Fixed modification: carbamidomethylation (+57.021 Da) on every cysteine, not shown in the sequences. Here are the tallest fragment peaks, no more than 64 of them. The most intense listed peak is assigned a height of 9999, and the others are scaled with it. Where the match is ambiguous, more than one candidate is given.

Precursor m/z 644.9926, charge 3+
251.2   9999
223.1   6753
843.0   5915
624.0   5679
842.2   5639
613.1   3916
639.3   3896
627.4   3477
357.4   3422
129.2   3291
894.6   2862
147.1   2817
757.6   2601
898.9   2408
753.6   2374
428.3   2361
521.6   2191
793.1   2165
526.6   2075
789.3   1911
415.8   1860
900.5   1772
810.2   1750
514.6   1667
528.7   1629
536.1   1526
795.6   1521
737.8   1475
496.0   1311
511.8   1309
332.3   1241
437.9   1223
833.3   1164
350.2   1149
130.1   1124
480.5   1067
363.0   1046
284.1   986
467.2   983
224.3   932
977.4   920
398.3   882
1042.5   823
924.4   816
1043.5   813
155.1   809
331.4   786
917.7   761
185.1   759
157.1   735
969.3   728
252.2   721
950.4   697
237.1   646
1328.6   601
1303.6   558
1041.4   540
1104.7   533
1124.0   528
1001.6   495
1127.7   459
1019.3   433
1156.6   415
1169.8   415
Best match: HLVANNKDM(+15.99)VHDDAPLK
Conf.: 99%
Theoretical neutral mass: 1931.9523 Da
Precursor error: +1.9 ppm
Share of listed intensity explained: 50%
Bonds covered: 11 of 16
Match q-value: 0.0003
Precursor neutral mass: 1931.956 Da
Order taken from the database: A4-N5, N6-K7, H11-D13, P15-L16
Peak assignments: 129.2: y1-H2O, 147.1: y1, 223.1: a2, 251.2: b2, 350.2: b3, 357.4: y3, 398.3: y7^2, 428.3: y4, 437.9: b8-H2O^2, 467.2: y12^3, 521.6: y9^2, 526.6: b14^3, 528.7: y14^3, 639.3: precursor-H2O^3, 753.6: b13^2, 789.3: b14^2, 842.2: y15^2, 894.6: y8, 898.9: y16^2, 1041.4: y9, 1156.6: y10

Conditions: Sampled organism(s): Danio rerio. Recorded for this sample: material: extracellular vesicles. Peptides were produced with trypsin as the protease. Instrument and fragmentation method: LTQ Orbitrap, HCD. Fragment masses are of low resolution, good to about 0.5 m/z.